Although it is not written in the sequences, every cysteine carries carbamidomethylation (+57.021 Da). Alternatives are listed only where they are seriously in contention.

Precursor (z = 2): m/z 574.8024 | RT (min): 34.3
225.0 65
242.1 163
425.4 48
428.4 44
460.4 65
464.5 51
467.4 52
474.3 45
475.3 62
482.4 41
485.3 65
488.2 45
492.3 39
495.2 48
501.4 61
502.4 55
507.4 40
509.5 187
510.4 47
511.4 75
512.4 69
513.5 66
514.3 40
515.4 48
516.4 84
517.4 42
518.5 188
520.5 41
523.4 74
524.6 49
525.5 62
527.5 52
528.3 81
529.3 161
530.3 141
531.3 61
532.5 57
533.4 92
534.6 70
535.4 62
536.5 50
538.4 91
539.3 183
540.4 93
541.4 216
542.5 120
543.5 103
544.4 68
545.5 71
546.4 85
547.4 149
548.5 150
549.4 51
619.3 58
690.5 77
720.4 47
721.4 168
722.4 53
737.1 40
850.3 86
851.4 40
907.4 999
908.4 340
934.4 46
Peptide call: LQGECTTLVK (0.99)
Modifications: only the fixed ones; Molecular formula: C48H85N13O17S; Theoretical neutral mass: 1147.5907 Da; Matched intensity: 39%; Cleavages seen: 5 of 9; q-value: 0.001; From protein: Metaxin glutathione S-transferase domain-containing protein (TCDM_04207, V5BLW0); Organism: Trypanosoma cruzi; Neutral mass: 1147.590 Da; Order taken from the database: C5-T6, T7-K10
Explained peaks:
- y4, 460.4
- y6, 721.4
- y7, 850.3
- y8, 907.4
- y9++, 518.5
- b2, 242.1
- b4, 428.4
- y9-H2O++, 509.5
- b2-NH3, 225.0
- y6 13C, 722.4
- y7 13C, 851.4
- y8 13C, 908.4

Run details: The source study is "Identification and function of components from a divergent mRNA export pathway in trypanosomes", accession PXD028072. This one is from Trypanosoma cruzi Dm28c. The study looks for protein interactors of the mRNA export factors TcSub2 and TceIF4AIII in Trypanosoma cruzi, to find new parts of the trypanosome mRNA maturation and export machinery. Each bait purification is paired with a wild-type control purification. Sample details: strain: Dm28c; genotype: wild type. The protease here was trypsin. The data come from LTQ Orbitrap XL ETD. MS2 resolution: low (0.5 m/z tolerance).